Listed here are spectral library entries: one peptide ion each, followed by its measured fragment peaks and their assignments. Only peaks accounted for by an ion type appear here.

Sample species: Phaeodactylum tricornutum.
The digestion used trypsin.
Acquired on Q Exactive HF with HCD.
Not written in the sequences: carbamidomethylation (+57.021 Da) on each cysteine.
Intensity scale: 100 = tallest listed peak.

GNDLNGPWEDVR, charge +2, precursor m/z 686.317
(102.055 29) = E immonium
(158.092 12) = y1-NH3
(159.091 15) = W immonium
(172.071 30) = b2
(175.119 100) = y1
(270.072 11) = b3-NH3
(274.187 88) = y2
(287.098 65) = b3
(382.167 8) = b4-H2O
(389.211 12) = y3
(801.391 30) = y6
(858.414 71) = y7
(972.452 50) = y8
Posterior probability: 0.99

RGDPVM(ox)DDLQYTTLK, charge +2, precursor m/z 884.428
(129.102 48) = y1-H2O
(130.086 22) = y1-NH3
(136.075 73) = Y immonium
(147.113 50) = y1
(242.148 13) = LQ internal
(260.197 20) = y2
(312.130 12) = b3-NH3
(329.157 100) = b3
(361.242 13) = y3
(902.367 13) = b8
(1015.436 14) = b9
(1143.520 14) = b10
Posterior probability: 0.90

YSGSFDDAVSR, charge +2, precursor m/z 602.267
(112.087 5) = R-NH3 immonium
(120.081 25) = F immonium
(136.076 100) = Y immonium
(158.092 4) = y1-NH3
(175.119 37) = y1
(223.107 24) = a2
(233.092 8) = b2-H2O
(240.134 4) = AVS-H2O internal
(251.102 9) = b2
(258.145 5) = AVS internal
(262.152 3) = y2
(290.112 4) = b3-H2O
(432.257 24) = y4
(547.282 19) = y5
(662.306 19) = y6
(809.375 8) = y7
(896.401 4) = y8
(953.434 20) = y9
(1040.458 14) = y10
Posterior probability: 0.99

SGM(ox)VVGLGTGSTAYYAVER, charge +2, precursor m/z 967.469
(112.087 9) = R-NH3 immonium
(136.075 43) = Y immonium
(175.119 60) = y1
(292.096 97) = b3
(327.167 10) = b4-CH4SO
(363.167 19) = a4
(373.151 8) = b4-H2O
(386.200 9) = y3-NH3
(391.165 57) = b4
(483.257 13) = b6-CH4SO
(637.327 11) = y5
(800.393 11) = y6
(871.417 9) = y7
(999.505 11) = b12-CH4SO
(1116.529 41) = y10
(1217.584 29) = y11
(1274.603 77) = y12
(1275.600 94) = y12 M+1
(1387.662 13) = y13
(1444.694 100) = y14
(1543.761 14) = y15
Posterior probability: 0.99

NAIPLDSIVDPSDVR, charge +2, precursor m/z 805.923
(158.092 34) = a2
(175.119 29) = y1
(186.087 49) = b2
(274.186 61) = y2
(281.160 6) = b3-H2O
(282.144 7) = b3-NH3
(299.169 40) = b3
(326.171 23) = PLD internal
(413.204 9) = PLDS internal
(573.297 100) = y5
(688.323 5) = y6
(770.376 7) = y7-NH3
(787.398 6) = y7
(987.502 6) = y9
(1102.530 7) = y10
(1312.665 35) = y12
Posterior probability: 0.99